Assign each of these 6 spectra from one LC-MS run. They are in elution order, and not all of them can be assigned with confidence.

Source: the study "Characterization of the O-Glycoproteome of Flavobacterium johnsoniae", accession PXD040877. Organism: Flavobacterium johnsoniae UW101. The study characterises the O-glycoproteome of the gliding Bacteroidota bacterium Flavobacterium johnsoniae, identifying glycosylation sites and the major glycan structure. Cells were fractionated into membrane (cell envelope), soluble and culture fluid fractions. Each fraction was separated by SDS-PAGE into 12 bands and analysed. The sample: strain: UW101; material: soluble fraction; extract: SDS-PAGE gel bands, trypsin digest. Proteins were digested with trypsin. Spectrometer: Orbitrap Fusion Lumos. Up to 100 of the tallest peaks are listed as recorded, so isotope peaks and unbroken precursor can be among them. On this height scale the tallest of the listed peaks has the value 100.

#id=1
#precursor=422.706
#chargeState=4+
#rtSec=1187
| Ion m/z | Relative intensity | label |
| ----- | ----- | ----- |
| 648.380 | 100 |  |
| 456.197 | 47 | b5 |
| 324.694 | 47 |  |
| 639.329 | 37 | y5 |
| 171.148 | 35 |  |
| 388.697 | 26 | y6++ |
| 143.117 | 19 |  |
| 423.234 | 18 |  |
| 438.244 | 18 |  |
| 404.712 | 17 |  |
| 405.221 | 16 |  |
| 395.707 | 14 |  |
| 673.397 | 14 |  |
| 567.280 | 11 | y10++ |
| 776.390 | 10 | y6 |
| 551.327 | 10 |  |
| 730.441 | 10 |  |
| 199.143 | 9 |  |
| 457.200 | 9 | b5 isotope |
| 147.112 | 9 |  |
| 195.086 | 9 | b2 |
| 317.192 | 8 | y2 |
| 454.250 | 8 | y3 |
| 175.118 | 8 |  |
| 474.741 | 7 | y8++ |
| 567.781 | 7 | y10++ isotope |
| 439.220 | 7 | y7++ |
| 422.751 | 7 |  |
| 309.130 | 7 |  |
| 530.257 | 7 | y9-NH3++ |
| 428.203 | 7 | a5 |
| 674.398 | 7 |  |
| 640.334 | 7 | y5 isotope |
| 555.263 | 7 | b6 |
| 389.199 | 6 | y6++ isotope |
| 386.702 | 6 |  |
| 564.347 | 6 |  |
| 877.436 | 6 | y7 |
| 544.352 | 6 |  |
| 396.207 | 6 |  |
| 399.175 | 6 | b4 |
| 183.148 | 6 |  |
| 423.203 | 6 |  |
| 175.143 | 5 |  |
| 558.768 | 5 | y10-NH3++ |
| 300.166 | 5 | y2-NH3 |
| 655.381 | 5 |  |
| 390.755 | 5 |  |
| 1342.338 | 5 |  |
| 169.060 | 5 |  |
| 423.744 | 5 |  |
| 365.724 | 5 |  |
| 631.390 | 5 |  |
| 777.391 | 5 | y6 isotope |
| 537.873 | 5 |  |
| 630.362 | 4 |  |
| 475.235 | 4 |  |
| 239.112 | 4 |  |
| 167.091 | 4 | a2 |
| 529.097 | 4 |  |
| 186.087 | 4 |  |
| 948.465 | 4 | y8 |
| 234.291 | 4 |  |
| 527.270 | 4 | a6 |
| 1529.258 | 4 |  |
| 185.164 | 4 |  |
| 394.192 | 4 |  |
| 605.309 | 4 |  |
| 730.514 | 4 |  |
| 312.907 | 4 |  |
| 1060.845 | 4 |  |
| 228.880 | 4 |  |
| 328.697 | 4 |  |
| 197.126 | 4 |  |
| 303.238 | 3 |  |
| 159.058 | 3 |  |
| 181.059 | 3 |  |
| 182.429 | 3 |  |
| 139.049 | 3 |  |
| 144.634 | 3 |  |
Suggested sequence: HGFGGVGQATHGQHNR(me2), probability 0.75

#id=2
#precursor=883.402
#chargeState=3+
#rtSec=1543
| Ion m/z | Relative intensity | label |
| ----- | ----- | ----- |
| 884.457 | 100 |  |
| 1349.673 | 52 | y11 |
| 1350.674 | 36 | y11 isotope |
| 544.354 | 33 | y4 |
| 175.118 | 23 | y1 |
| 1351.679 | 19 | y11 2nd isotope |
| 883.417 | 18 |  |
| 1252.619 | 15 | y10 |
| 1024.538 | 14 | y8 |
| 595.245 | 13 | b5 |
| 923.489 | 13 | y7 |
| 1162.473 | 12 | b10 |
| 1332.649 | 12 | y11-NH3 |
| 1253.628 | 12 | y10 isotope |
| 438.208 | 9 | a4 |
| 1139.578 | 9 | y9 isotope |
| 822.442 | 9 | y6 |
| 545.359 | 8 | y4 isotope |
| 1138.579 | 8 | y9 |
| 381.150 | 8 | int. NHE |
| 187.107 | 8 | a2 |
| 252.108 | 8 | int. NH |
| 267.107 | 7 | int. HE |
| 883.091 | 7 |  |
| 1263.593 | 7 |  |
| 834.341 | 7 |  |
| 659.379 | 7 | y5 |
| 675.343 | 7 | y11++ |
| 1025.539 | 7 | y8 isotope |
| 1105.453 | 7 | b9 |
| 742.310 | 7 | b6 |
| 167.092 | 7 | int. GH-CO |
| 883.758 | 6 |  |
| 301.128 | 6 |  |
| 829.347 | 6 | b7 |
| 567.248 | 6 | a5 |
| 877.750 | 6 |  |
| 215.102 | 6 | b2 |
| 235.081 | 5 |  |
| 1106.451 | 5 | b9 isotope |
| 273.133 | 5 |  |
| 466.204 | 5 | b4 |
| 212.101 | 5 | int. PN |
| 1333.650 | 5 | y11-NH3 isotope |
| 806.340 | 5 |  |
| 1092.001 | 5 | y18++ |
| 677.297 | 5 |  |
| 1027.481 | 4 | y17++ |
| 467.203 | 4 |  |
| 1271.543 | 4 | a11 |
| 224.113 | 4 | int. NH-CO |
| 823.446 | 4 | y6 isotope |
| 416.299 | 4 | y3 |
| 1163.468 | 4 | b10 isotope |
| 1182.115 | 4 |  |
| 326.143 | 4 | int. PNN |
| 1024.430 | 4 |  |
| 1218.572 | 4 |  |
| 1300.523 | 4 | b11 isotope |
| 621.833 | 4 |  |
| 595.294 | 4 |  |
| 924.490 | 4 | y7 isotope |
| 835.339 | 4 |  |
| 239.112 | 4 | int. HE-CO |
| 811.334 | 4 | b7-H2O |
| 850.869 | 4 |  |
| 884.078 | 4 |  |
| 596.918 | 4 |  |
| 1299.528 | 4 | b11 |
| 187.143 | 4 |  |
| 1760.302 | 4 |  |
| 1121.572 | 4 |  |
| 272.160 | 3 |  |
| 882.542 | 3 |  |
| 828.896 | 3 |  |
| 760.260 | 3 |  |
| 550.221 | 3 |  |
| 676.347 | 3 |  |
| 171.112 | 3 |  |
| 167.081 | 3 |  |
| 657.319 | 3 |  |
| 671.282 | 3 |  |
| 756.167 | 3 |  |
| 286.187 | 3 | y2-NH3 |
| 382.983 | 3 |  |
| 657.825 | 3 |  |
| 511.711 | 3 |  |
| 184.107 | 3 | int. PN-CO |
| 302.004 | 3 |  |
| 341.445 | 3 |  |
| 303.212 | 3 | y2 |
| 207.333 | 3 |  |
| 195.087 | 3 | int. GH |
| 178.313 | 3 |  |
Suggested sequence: AE(me)NHEFSFEGHPNNTTYDQLKR, probability 0.85
Share of listed intensity explained: 62%
Bonds covered: 18 of 21
Order not fixed by the main ion series: A1-E2, N3-H4, F8-E9

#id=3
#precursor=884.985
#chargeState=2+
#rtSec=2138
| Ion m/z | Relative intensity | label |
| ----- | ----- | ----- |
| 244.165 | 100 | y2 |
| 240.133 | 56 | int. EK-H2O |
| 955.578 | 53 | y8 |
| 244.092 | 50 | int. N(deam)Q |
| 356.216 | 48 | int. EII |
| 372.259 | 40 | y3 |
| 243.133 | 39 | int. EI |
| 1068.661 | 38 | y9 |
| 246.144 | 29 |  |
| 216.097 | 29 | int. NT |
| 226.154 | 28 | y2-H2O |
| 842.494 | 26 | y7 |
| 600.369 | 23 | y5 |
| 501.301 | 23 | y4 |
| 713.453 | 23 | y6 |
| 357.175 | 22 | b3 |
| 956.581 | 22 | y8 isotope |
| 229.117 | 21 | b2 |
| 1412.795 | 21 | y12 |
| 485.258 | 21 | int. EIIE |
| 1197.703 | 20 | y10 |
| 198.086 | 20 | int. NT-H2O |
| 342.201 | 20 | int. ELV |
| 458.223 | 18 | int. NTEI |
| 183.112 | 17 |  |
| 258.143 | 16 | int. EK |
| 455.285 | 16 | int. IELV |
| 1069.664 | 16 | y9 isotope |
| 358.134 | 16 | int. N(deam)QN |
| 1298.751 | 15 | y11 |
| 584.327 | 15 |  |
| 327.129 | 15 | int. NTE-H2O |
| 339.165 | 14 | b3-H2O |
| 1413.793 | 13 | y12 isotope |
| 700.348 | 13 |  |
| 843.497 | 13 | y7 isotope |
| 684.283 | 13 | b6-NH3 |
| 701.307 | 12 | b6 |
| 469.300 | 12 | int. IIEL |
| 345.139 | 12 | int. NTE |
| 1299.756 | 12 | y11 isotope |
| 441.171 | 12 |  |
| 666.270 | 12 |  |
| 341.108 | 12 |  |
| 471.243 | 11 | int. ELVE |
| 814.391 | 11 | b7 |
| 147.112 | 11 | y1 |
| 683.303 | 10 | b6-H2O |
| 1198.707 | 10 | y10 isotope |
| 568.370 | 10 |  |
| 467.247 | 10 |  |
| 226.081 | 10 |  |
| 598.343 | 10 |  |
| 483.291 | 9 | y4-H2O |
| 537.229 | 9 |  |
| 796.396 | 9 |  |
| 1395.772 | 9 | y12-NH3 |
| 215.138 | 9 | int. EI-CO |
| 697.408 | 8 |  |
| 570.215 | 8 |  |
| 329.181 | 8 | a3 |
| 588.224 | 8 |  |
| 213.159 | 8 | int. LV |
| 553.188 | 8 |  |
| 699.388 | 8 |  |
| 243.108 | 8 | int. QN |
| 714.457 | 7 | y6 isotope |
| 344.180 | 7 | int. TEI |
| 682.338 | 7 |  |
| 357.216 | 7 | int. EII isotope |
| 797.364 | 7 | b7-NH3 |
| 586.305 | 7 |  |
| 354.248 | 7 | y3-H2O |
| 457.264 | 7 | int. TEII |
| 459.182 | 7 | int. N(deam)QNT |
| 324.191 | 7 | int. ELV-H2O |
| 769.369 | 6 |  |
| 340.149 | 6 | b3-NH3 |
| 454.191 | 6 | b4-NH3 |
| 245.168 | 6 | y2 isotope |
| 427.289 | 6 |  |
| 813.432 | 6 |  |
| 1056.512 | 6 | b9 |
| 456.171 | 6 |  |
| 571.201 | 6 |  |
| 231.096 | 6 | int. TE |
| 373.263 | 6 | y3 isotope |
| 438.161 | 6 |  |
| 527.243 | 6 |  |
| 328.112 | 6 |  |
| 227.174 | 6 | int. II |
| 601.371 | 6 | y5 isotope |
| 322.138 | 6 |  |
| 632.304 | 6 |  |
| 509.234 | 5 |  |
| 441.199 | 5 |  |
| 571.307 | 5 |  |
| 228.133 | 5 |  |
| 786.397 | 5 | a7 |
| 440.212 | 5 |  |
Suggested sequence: LN(deam)QNTEIIELVEKPK, probability 0.90 / LNQ(deam)NTEIIELVEKPK, probability 0.05
The fragments leave the site open.
Share of listed intensity explained: 79%
Bonds covered: 13 of 14
Order not fixed by the main ion series: L1-N2

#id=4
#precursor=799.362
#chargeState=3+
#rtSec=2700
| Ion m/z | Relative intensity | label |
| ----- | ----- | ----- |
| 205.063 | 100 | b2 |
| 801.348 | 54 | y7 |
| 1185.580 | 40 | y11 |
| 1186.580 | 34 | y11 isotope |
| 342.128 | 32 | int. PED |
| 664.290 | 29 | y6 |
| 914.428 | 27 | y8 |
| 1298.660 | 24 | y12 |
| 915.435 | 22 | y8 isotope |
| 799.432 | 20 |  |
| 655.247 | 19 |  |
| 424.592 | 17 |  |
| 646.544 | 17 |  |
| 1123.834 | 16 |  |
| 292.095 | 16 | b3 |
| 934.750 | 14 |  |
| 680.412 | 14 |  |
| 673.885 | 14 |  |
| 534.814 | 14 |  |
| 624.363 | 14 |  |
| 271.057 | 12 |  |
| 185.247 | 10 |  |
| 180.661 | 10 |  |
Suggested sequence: M(ox)GSPEDFGNFITAVIHEGSFD(-h2o)K, probability 0.20 / M(ox)GSPEDFGNFITAVIHE(-h2o)GSFDK, probability 0.10 / M(ox)GSPEDFGNFITAVIHEGS(-h2o)FDK, probability 0.05
The fragments leave the site open.

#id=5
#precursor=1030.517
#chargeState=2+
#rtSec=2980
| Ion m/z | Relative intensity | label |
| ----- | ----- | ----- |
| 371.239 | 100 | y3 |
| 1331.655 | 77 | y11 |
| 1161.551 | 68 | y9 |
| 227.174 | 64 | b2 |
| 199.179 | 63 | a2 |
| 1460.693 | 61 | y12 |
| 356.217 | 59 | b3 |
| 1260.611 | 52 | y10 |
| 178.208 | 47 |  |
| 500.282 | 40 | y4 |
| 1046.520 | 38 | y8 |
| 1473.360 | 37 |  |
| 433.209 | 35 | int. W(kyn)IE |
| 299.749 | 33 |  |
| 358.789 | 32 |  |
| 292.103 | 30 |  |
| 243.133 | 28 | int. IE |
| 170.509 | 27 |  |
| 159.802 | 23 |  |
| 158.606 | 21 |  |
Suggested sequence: IIELMEAVDNW(kyn)IEEPVR, probability 0.85
Share of listed intensity explained: 73%
Bonds covered: 9 of 16
Order not fixed by the main ion series: L4-M5, N10-E13, P15-R17

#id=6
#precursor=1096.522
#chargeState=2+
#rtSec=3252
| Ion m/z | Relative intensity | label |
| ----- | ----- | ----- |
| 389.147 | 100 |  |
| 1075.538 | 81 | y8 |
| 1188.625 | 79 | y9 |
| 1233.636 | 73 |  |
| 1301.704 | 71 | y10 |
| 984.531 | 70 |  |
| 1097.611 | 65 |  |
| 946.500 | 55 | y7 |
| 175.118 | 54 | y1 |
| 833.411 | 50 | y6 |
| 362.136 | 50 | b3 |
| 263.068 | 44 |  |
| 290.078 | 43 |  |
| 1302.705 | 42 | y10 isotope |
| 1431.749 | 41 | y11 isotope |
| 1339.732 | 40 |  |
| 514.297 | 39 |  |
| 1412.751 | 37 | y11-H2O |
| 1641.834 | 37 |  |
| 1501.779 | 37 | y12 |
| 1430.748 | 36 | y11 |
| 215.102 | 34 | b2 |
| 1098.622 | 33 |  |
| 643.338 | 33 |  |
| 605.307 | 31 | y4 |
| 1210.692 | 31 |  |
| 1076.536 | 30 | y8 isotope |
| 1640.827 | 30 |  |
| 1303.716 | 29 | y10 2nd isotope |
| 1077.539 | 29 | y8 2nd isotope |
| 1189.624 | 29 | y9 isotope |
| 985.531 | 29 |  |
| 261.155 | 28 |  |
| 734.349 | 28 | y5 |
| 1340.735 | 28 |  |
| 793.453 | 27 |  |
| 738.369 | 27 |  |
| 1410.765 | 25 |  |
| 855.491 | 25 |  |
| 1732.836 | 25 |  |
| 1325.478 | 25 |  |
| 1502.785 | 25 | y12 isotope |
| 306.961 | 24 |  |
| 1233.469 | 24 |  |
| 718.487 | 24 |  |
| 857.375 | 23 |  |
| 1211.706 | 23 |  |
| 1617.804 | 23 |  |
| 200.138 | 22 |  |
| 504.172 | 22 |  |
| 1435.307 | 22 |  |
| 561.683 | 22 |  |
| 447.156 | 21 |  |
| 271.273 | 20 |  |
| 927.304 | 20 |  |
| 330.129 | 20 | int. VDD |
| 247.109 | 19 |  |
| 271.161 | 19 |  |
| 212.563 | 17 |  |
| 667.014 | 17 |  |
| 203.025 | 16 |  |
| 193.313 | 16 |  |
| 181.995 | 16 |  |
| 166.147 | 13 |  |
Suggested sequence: VDM(ox)VDDAELLELVEM(cam)EIR, probability 0.45 / VDM(ox)VDDAELLELVEME(cam)IR, probability 0.30
The fragments leave the site open.